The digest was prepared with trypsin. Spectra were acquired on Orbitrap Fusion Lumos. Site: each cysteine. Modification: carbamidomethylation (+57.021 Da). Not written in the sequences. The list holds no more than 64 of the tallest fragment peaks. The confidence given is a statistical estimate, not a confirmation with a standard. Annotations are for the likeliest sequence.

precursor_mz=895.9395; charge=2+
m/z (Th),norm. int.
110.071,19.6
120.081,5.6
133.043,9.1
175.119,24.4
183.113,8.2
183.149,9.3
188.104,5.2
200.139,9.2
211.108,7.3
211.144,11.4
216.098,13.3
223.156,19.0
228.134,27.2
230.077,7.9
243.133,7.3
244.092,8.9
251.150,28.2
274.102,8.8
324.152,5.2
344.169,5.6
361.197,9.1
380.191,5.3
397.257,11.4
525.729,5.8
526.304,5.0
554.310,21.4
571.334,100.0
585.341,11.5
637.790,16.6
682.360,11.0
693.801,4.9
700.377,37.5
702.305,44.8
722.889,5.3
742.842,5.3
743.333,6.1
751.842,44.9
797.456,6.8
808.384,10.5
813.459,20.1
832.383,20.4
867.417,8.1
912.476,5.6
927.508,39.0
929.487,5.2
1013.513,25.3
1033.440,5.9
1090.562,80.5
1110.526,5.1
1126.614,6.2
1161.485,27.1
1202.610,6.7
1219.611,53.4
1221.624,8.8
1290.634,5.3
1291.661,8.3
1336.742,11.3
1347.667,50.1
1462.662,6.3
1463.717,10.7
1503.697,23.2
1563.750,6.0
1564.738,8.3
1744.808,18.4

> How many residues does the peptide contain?
It contains 15 residues.

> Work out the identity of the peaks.
175.119,y1
361.197,y2
571.334,y4
700.377,y5
813.459,y6
927.508,y7
1090.562,y8
1219.611,y9
1290.634,y10
1347.667,y11
1563.750,y13
228.134,b2
344.169,y2-NH3
554.310,y4-NH3
682.360,y5-H2O
211.108,b2-NH3
200.139,a2
183.149,int PL-CO
188.104,int NT-CO
211.144,int PL
216.098,int NT
243.133,int IE
244.092,int DGA
274.102,int TDG

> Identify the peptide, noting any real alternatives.
INTDGAEYNIEPLWR, 99%
Probably co-isolated: HLGNGACAHDQLEVIELDNCPLITDASLEHLK, 4+, precursor 896.44. Ions: b2 251.150, y3 397.257, y7 797.456, y8 912.476, y10 1126.614, b11 1161.485, y12 1336.742, b16 1744.808